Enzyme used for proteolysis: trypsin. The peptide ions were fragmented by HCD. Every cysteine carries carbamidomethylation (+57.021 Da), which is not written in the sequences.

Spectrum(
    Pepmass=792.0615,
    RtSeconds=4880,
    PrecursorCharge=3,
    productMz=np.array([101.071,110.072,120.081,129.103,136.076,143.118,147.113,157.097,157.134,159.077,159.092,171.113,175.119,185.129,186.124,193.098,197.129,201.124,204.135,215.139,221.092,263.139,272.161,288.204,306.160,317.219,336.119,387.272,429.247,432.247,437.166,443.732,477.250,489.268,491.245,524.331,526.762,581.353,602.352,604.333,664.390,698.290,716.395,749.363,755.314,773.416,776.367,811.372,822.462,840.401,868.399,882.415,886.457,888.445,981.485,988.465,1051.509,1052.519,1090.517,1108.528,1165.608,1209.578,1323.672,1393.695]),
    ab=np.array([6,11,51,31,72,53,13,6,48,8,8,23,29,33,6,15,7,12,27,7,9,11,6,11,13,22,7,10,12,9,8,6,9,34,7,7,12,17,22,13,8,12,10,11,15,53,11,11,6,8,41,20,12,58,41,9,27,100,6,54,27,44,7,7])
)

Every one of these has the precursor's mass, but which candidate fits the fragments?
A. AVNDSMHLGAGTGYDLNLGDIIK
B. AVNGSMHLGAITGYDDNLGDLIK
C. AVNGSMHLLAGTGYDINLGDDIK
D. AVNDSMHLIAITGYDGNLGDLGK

The peptide is AVNDSMHLIAITGYDGNLGDLGK (D).

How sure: almost certain
Ion assignments: 110.072 = immonium H; 129.103 = y1-H2O; 136.076 = immonium Y; 143.118 = a2; 147.113 = y1; 157.134 = internal-IA-CO; 159.077 = internal-TG; 171.113 = b2; 185.129 = internal-IA; 186.124 = y2-H2O; 193.098 = internal-GY-CO; 197.129 = internal-IT-H2O; 204.135 = y2; 215.139 = internal-IT; 221.092 = internal-GY; 272.161 = internal-ITG; 317.219 = y3; 336.119 = internal-GYD; 432.247 = y4; 437.166 = internal-TGYD; 489.268 = y5; 491.245 = b9 2+; 526.762 = b10 2+; 602.352 = y6; 716.395 = y7; 755.314 = b7; 773.416 = y8; 840.401 = a8; 868.399 = b8; 888.445 = y9; 981.485 = b9; 1051.509 = y10; 1052.519 = b10; 1090.517 = y11-H2O; 1108.528 = y11; 1165.608 = b11; 1209.578 = y12; 1323.672 = b13; 1393.695 = y14